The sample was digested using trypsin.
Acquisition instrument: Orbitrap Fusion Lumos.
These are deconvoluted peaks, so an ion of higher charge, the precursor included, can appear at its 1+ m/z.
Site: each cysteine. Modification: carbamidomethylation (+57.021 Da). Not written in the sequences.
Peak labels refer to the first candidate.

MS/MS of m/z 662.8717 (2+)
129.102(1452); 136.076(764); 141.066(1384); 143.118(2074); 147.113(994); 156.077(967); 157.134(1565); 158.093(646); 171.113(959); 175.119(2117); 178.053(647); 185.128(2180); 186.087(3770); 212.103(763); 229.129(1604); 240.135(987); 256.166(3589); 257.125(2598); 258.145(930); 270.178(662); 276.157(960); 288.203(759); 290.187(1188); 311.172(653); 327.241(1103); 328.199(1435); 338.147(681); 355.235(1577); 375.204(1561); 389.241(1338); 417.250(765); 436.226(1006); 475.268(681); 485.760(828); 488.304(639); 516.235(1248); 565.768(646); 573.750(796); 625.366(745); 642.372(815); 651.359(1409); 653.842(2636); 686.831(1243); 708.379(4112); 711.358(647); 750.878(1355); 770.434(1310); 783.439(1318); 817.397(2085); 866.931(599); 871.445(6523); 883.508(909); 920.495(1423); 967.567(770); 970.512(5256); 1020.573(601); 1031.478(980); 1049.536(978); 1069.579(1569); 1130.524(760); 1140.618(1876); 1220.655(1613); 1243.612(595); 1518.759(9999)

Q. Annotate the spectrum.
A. 136.08 [imm Y], 157.13 [a2], 158.09 [y1-NH3], 175.12 [y1], 185.13 [b2], 256.17 [b3], 288.20 [y2], 327.24 [a4], 355.24 [b4], 417.25 [y3], 436.23 [y7²⁺], 485.76 [y8²⁺], 651.36 [y5], 708.38 [y6], 871.45 [y7], 970.51 [y8], 1069.58 [y9], 1140.62 [y10]

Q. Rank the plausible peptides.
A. ALAVVYGPHEIR
Est. probability: 99%

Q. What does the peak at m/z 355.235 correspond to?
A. m/z 355.235 is due to b4, that is, the first 4 residues (ALAV), charge 1+.

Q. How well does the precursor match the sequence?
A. The calculated m/z comes out at 662.8722, for an error of -0.8 ppm.